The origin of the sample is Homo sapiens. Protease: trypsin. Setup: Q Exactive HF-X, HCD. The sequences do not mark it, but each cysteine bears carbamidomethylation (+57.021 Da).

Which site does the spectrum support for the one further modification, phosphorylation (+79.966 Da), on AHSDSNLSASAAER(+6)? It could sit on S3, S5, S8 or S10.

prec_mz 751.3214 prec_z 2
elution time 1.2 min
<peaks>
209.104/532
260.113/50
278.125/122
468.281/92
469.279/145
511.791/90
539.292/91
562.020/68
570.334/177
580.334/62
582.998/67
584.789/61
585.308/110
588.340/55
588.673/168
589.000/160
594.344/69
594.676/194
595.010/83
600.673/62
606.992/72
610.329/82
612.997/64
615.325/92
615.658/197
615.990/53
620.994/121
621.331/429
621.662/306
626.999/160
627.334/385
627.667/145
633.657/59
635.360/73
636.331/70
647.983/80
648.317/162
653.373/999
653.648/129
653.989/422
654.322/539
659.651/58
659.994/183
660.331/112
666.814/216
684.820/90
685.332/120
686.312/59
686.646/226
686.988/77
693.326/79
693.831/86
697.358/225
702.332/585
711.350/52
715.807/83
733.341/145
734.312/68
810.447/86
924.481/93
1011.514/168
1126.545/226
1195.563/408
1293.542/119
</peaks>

S3 is the site: AHS(ph)DSNLSASAAER(+6). S3, not S5, is consistent with y10+ at 1011.514 and y11+ at 1126.545. S3, not S8, is consistent with y7+ at 697.358, y10+ at 1011.514 and y11+ at 1126.545. A modification at S3 accounts for y7+ at 697.358, y10+ at 1011.514 and y11+ at 1126.545, whereas one at S10 does not.

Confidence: firm, 99%
Marked peaks: parent-H3PO4++ 702.33, b2+ 209.10, y12-H3PO4+ 1195.56, y11+ 1126.55, y7+ 697.36, y13-H3PO4++ 666.81, y10+ 1011.51, b3-H3PO4+ 278.13, y12+ 1293.54, y9+ 924.48, y5+ 539.29, y8+ 810.45, y13++ 715.81, y6+ 610.33